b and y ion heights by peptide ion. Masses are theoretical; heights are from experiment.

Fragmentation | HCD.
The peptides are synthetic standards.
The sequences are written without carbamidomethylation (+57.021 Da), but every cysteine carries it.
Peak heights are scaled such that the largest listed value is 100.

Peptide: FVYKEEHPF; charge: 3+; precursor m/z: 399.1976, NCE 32
```
[166.086 22] "y(1)"
[247.144 10] "b(2)"
[263.139 100] "y(2)"
[393.693 15] "y(6)^2"
[400.198 11] "y(3)"
[475.224 14] "y(7)^2"
[524.759 4] "y(8)^2"
[529.241 8] "y(4)"
[658.283 25] "y(5)"
[667.345 2] "b(5)"
[786.378 38] "y(6)"
[949.441 7] "y(7)"
```

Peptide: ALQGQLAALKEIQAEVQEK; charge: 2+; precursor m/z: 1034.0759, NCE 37
```
[147.113 41] "y(1)"
[185.128 91] "b(2)"
[276.155 63] "y(2)"
[313.187 100] "b(3)"
[370.208 73] "b(4)"
[404.214 65] "y(3)"
[498.267 66] "b(5)"
[503.282 100] "y(4)"
[611.351 33] "b(6)"
[632.325 44] "y(5)"
[682.388 39] "b(7)"
[703.362 67] "y(6)"
[753.425 38] "b(8)"
[785.446 6] "y(14)^2"
[831.421 38] "y(7)"
[849.475 8] "y(15)^2"
[866.509 25] "b(9)"
[877.986 8] "y(16)^2"
[944.505 43] "y(8)"
[1073.547 53] "y(9)"
[1123.647 35] "b(11)"
[1201.642 57] "y(10)"
[1236.731 16] "b(12)"
[1314.726 28] "y(11)"
[1385.763 46] "y(12)"
[1456.801 43] "y(13)"
[1564.869 9] "b(15)"
[1569.885 14] "y(14)"
[1754.965 5] "y(16)"
```

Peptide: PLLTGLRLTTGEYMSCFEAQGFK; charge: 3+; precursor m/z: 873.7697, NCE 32
```
[147.113 19] "y(1)"
[211.144 100] "b(2)"
[294.181 17] "y(2)"
[324.228 23] "b(3)"
[351.203 35] "y(3)"
[425.276 6] "b(4)"
[479.261 13] "y(4)"
[482.297 6] "b(5)"
[550.298 37] "y(5)"
[626.867 25] "b(12)^2"
[679.341 20] "y(6)"
[708.398 17] "b(13)^2"
[817.435 5] "b(15)^2"
[826.409 39] "y(7)"
[986.440 31] "y(8)"
[1073.472 62] "y(9)"
[1098.017 9] "y(19)^2"
[1204.513 23] "y(10)"
[1252.726 42] "b(12)"
[1261.625 11] "y(22)^2"
[1367.576 11] "y(11)"
[1415.789 16] "b(13)"
[1546.830 5] "b(14)"
```

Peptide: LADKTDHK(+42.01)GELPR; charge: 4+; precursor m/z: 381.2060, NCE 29
```
[175.119 41] "y(1)"
[185.128 25] "b(2)"
[272.172 100] "y(2)"
[371.216 23] "y(6)^2"
[385.256 43] "y(3)"
[408.223 9] "y(10)^3"
[439.746 40] "y(7)^2"
[446.565 28] "y(11)^3"
[470.244 32] "y(12)^3"
[497.259 9] "y(8)^2"
[514.298 12] "y(4)"
[547.783 49] "y(9)^2"
[571.320 99] "y(5)"
[611.831 14] "y(10)^2"
[741.425 49] "y(6)"
```

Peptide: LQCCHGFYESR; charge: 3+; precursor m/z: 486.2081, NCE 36
```
[175.119 26] "y(1)"
[242.150 9] "b(2)"
[262.151 60] "y(2)"
[391.194 12] "y(3)"
[448.206 25] "y(7)^2"
[528.222 8] "y(8)^2"
[554.257 28] "y(4)"
[608.237 8] "y(9)^2"
[701.325 21] "y(5)"
[758.347 100] "y(6)"
[895.406 35] "y(7)"
[1055.436 12] "y(8)"
```

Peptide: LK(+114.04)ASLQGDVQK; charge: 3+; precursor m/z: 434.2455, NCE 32
```
[147.113 33] "y(1)"
[257.653 2] "b(4)^2"
[275.171 29] "y(2)"
[356.229 14] "b(2)"
[374.240 29] "y(3)"
[427.266 10] "b(3)"
[489.267 9] "y(4)"
[514.298 29] "b(4)"
[546.288 100] "y(5)"
[594.323 3] "y(10)^2"
[627.382 23] "b(5)"
[674.347 32] "y(6)"
[787.431 6] "y(7)"
[874.463 6] "y(8)"
[927.489 3] "b(8)"
[945.500 6] "y(9)"
```